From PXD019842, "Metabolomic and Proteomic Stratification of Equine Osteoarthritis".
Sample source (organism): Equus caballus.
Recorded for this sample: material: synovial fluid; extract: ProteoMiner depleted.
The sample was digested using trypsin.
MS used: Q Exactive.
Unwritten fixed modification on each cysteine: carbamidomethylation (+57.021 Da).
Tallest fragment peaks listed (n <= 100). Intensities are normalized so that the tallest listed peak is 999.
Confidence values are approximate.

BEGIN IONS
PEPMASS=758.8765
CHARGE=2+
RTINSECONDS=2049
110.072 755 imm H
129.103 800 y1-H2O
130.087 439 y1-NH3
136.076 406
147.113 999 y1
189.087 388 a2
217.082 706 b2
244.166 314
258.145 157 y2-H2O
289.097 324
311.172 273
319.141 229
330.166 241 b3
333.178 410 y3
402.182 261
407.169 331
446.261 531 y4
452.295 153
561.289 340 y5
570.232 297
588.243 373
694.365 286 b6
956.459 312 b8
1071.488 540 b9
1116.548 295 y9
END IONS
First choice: SEIAHRFN[+0.9840]DLGEK
Match probability: 98%
Molecular formula: C65H101N19O23
Calculated mass: 1515.7318 Da
Mass error: +4.4 ppm
Matched intensity: 71%
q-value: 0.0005
From protein: Albumin (ALB, P35747)
Location: 29-41
Protein's organism: Equus caballus
Precursor neutral mass: 1515.738 Da